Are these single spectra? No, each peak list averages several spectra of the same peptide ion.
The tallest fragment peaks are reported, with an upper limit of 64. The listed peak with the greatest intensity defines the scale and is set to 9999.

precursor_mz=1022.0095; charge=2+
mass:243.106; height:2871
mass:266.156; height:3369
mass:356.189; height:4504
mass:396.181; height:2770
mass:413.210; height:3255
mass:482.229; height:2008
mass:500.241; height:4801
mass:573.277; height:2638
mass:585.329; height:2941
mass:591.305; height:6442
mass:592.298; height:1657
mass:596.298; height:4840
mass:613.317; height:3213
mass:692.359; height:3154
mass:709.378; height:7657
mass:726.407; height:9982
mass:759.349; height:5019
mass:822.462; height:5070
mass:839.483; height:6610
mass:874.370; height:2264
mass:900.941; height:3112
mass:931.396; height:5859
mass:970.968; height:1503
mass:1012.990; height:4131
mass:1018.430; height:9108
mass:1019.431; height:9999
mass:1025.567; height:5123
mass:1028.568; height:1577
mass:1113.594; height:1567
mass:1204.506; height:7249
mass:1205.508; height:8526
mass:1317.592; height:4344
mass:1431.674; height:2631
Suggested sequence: NQLGSLLLWSGDWMASHK
Certainty: 99%
Modified residues: none; Calculated mass: 2042.0044 Da
Peak identities:
y5: 573.277
y6: 759.349
y7: 874.370
y8: 931.396
y9: 1018.430
y10: 1204.506
y11: 1317.592
y16^2+: 900.941
b2: 243.106
b3: 356.189
b4: 413.210
b5: 500.241
b6: 613.317
b7: 726.407
b8: 839.483
b9: 1025.567
y2-H2O: 266.156
b4-NH3: 396.181
b5-H2O: 482.229
b6-NH3: 596.298
b7-NH3: 709.378
b8-NH3: 822.462
a6: 585.329
prec-H2O^2+: 1012.990
y9 iso1: 1019.431
y10 iso1: 1205.508

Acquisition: Biological source: Zea mays. Fragmented by CID.